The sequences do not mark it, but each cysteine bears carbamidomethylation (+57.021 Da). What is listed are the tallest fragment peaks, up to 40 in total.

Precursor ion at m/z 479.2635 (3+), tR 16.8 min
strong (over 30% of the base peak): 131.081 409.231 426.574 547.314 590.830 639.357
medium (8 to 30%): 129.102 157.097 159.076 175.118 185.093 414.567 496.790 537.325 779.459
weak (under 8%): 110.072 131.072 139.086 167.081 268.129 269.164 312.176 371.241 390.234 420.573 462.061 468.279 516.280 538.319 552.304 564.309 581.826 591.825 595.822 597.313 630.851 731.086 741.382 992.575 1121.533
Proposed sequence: SAPSTGGVK[+114.0429]KPHR
Conf.: 99%
Not ruled out: n/a
Calculated monoisotopic mass: 1434.7692 Da | Error: -0.3 ppm | Matched intensity: 88% | Backbone bonds with an ion: 10 of 12 | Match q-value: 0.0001
Fragment matches: 110.072: imm H | 129.102: int. GV-CO | 131.081: a2 | 157.097: int. GV | 159.076: b2 | 167.081: int. PS-H2O | 175.118: y1 | 185.093: int. PS | 269.164: y4²⁺ | 312.176: y2 | 371.241: int. K[+114.0429]K | 390.234: y5²⁺ | 409.231: y3 | 426.574: y11³⁺ | 468.279: y7²⁺ | 496.790: y8²⁺ | 537.325: y4 | 547.314: y9²⁺ | 581.826: y10-H2O²⁺ | 590.830: y10²⁺ | 639.357: y11²⁺ | 779.459: y5 | 992.575: y8

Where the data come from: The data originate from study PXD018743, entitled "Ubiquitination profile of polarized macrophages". Sample organism: Mus musculus. Recorded for this sample: material: macrophages; treatment: lipopolysaccharide; extract: K-ε-GG ubiquitin remnant peptide enrichment. The protease used was trypsin. Spectra were recorded on Q Exactive using HCD fragmentation.